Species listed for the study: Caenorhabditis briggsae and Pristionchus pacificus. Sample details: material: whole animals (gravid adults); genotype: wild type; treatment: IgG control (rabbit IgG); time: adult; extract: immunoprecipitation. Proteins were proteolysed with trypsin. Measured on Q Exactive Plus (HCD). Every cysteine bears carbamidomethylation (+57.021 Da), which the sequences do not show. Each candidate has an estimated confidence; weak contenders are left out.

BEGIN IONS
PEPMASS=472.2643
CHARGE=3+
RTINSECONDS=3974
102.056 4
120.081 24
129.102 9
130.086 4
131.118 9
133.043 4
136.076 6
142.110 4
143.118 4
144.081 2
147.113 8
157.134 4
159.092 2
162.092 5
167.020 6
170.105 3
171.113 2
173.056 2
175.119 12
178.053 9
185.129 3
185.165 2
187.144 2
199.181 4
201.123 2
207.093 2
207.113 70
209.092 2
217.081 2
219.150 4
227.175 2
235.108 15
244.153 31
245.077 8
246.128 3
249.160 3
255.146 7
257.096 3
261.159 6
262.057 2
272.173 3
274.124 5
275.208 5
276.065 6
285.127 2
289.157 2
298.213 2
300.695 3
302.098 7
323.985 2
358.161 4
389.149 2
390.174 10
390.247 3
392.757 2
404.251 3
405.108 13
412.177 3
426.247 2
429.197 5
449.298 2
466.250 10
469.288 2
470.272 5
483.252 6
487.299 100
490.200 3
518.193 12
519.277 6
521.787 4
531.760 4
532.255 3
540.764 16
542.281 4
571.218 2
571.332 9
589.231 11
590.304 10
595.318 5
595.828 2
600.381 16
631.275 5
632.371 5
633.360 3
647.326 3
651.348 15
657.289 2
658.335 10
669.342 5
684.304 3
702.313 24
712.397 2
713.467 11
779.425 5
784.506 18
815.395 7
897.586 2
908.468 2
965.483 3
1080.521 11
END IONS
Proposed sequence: ICDEIALIPSKR 0.99
Chemical formula: C61H107N17O19S
Calculated mass: 1413.7650 Da
Share of listed intensity explained: 48%
Cleavages seen: 10 of 11
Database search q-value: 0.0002
Measured neutral mass: 1413.771 Da
Order taken from the database: S10-K11
Fragment matches:
102.056 imm(E)
133.043 imm(C(cam))
157.134 internal IA-CO
175.119 y1
185.129 internal IA
199.181 internal LI-CO
217.081 internal DE-CO
227.175 internal LI
244.153 y4^2
245.077 internal DE
246.128 a2
274.124 b2
276.065 internal CD
298.213 internal IAL
300.695 y5^2
358.161 internal DEI
389.149 b3
390.247 y3
392.757 y7^2
405.108 internal CDE
429.197 internal DEIA
449.298 y8^2
469.288 y4-H2O
470.272 y4-NH3
487.299 y4
490.200 a4
518.193 b4
571.332 y10^2
600.381 y5
631.275 b5
651.348 y11^2
684.304 b6-H2O
702.313 b6
713.467 y6
784.506 y7
815.395 b7
897.586 y8